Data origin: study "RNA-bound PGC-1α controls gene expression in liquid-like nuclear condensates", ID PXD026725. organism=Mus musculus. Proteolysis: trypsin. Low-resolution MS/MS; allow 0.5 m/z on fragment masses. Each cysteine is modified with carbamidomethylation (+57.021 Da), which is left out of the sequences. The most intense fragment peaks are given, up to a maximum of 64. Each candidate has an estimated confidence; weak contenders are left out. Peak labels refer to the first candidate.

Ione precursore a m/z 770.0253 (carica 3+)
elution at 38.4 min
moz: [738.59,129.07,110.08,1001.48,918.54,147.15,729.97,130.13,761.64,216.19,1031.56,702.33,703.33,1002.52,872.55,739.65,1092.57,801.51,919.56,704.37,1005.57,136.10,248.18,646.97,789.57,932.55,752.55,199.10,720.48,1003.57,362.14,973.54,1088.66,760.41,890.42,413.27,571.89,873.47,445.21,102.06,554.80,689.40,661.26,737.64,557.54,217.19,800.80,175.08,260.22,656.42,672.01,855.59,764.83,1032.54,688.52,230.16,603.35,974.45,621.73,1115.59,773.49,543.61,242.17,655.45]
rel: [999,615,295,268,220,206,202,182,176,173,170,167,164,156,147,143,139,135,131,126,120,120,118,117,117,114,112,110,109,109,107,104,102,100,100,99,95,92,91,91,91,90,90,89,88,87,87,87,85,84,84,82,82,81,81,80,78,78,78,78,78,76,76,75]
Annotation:
129.07	y1-H2O
1001.48	b9
147.15	y1
702.33	b6
1002.52	b9 iso1
872.55	b8
1092.57	y9
801.51	b7
932.55	y8
199.10	b2-H2O
1088.66	b10
760.41	y6
873.47	b8 iso1
260.22	y2
603.35	y16 3+
773.49	a7
242.17	y2-H2O
Candidates: {"SEERAEVAESKCGDLEEELK": "very strong"}
Theoretical neutral mass: 2307.0536 Da; Precursor error: +0.2 ppm; Matched intensity: 30%; Order not shown by the fragments: S1-R4, A5-E6, G13-D14, L15-E18